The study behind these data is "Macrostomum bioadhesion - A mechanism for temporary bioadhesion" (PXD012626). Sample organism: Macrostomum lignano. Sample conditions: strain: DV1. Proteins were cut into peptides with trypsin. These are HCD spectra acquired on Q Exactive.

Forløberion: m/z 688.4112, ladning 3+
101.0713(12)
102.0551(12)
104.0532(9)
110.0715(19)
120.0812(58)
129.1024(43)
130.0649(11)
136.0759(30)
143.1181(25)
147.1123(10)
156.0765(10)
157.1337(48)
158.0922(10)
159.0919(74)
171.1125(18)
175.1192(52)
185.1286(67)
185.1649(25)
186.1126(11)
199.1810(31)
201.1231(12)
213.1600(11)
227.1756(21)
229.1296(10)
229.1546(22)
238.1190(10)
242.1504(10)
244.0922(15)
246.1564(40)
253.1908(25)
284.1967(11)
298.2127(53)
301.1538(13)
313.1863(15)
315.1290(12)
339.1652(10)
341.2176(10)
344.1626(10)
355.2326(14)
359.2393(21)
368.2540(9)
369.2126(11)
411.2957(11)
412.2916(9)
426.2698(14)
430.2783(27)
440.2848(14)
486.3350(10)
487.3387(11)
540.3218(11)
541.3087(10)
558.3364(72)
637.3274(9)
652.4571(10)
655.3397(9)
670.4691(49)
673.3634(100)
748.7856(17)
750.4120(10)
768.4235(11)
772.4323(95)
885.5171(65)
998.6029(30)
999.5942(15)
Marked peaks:
  175.1192 y1
  246.1564 y2
  359.2393 y3
  430.2783 y4
  558.3364 y5
  673.3634 y6
  772.4323 y7
  885.5171 y8
  998.6029 y9
  185.1286 b2
  298.2127 b3
  411.2957 b4
  158.0922 y1-17
  229.1296 y2-17
  541.3087 y5-17
  157.1337 a2
  143.1181 internal LG-28
  171.1125 internal LG
  185.1649 internal LV-28
  199.1810 internal IL-28
  213.1600 internal LV
  227.1756 internal IL
  242.1504 internal LGA
  244.0922 internal DQ
  284.1967 internal ILG
  313.1863 internal QAL
  315.1290 internal DQA
  355.2326 internal AILG
  369.2126 internal PTGL
  101.0713 imm. Q
What it could be:
1. LAILGATGPTGLLLVDQALAR, 99%
Chemical formula: C93H163N25O27
Calculated mass: 2062.2150 Da
Mass error: -1.6 ppm
Matched intensity: 61%
Backbone bonds with an ion: 12 of 20
Measured neutral mass: 2062.212 Da
Order not shown by the fragments: L1-A2, G5-L12